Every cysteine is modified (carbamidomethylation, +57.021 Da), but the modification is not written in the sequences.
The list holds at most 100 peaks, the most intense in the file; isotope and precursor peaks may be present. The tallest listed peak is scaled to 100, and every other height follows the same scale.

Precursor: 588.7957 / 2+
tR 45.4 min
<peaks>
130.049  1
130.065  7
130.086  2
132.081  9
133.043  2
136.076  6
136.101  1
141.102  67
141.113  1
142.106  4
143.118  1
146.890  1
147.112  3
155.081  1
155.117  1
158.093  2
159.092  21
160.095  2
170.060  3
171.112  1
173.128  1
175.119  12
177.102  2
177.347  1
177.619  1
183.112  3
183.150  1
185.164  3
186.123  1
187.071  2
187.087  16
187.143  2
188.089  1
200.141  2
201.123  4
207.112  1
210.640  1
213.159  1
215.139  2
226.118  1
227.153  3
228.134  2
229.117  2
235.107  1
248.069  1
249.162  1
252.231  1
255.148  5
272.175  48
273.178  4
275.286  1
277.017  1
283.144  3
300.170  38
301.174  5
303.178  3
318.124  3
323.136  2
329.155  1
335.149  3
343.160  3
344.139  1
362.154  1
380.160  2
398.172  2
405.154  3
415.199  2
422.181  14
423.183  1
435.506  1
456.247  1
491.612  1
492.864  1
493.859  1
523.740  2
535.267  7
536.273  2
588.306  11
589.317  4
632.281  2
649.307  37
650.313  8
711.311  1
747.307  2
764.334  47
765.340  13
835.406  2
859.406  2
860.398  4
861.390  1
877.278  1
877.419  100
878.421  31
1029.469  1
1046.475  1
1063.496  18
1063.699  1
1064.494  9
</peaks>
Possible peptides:
* IWLDNLSCR (prob. 0.99)
Modifications: only the fixed ones
Elemental formula: C51H81N15O15S
Theoretical neutral mass: 1175.5757 Da
Precursor error: +1.0 ppm
Intensity explained: 70%
Cleavages seen: 8 of 8
Taxon: Mus musculus
Measured neutral mass: 1175.577 Da
Order taken from the database: none
Fragment annotation: 877.419 y7, 272.175 a2, 764.334 y6, 300.170 b2, 649.307 y5, 878.421 y7 isotope, 159.092 imm. W, 1063.496 y8, 422.181 y3, 765.340 y6 isotope, 175.119 y1, 1064.494 y8 isotope, 650.313 y5 isotope, 535.267 y4, 301.174 b2 isotope, 273.178 a2 isotope, 860.398 y7-NH3, 201.123 int LS, 335.149 y2, 405.154 y3-NH3, 183.112 int LS-H2O, 343.160 int LDN, 318.124 y2-NH3, 859.406 y7-H2O, 747.307 y6-NH3, 160.095 imm. W isotope, 229.117 int LD, 632.281 y5-NH3, 228.134 int NL, 158.093 y1-NH3, 133.043 imm. C(cam), 415.199 int WLD, 200.141 int NL-CO, 536.273 y4 isotope, 523.740 y8-NH3++, 248.069 int SC, 423.183 y3 isotope, 456.247 int LDNL, 1046.475 y8-NH3, 173.128 int LS-CO

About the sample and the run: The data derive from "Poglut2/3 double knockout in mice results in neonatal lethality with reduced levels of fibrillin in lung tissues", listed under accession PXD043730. The material is from Mus musculus. enzyme=trypsin. How were the spectra acquired? On Q Exactive, using HCD.